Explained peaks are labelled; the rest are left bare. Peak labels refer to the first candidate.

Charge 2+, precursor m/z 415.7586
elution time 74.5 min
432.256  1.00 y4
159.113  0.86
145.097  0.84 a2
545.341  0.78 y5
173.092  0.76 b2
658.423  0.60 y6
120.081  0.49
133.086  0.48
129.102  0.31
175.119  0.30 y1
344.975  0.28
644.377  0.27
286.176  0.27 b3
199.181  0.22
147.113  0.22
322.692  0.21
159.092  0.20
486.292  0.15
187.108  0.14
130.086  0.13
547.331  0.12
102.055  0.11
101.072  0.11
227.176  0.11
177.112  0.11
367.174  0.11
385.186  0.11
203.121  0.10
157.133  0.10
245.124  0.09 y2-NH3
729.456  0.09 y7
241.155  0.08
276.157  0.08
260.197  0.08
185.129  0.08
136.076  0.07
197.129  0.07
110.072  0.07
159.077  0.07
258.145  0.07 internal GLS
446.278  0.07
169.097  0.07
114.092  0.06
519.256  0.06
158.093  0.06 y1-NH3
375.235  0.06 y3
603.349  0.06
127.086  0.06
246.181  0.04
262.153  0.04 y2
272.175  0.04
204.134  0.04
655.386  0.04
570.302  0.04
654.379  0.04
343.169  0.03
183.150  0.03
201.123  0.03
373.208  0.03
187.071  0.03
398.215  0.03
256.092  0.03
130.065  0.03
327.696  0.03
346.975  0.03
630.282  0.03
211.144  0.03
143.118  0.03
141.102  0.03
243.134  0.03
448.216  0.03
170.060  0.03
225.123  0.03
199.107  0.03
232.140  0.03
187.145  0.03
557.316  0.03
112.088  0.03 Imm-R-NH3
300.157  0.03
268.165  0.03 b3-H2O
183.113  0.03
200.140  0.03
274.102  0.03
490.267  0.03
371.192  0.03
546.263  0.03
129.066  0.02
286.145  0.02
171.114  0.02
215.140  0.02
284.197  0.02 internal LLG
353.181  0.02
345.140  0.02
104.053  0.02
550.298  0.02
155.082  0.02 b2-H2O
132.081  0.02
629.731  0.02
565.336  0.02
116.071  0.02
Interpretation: TALLGLSR
Confidence in the match: high, 99%
Precursor mass error: +0.6 ppm
Matched intensity: 41%
Backbone bonds with an ion: 7 of 7
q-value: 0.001

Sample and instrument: Protease used: trypsin. Fragmentation: HCD; instrument: Q Exactive HF.